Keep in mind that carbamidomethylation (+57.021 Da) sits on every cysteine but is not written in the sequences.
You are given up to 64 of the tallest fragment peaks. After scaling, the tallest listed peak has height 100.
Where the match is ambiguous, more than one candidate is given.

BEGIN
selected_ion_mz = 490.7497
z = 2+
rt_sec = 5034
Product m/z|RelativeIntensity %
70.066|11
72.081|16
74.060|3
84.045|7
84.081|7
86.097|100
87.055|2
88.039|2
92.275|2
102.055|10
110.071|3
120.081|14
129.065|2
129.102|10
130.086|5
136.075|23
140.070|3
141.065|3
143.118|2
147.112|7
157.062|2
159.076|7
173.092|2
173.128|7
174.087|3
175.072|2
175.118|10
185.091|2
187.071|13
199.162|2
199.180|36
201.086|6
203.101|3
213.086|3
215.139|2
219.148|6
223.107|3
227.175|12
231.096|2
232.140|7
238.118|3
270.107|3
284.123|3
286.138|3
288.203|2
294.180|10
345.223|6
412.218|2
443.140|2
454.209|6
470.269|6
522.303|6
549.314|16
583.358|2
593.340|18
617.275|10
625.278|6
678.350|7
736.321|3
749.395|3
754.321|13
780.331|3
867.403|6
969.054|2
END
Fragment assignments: y1 = 147.112; y2 = 294.180; y5 = 625.278; y6 = 754.321; y7 = 867.403; b2 = 227.175; y1-18 = 129.102; y1-17 = 130.086; a2 = 199.180; int. ET-28 = 203.101; int. ET-18 = 213.086; int. ET = 231.096; T immonium = 74.060; E-18 immonium = 84.045; K-17 immonium = 84.081; L/I immonium = 86.097; D immonium = 88.039; E immonium = 102.055; F immonium = 120.081
Sequence: LLETDDFK, probability 95%
Formula: C44H69N9O16; Monoisotopic mass: 979.4862 Da; Mass error: -1.4 ppm; Explained intensity: 51%; Protein: Acetyl-coa carboxylase (ACC, B5YMF5); Location: 579-586; Observed mass: 979.485 Da

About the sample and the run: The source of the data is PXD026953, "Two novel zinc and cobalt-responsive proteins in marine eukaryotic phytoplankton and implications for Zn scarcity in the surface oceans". Log-phase biomass pooled from duplicate cultures; SDS/HEPES lysis, DTT/iodoacetamide, magnetic bead (SP3-like) cleanup, overnight trypsin digestion; reverse-phase LC-MS/MS on a Q Exactive, technical triplicate injections, spectral counting. Conditions of this sample: organism: Thalassiosira pseudonana; strain: CCMP1335; material: whole cells; treatment: zinc added (no cobalt); time: log phase; medium: EDTA-buffered trace metal seawater medium. Protease used: trypsin. Instrument = Q Exactive.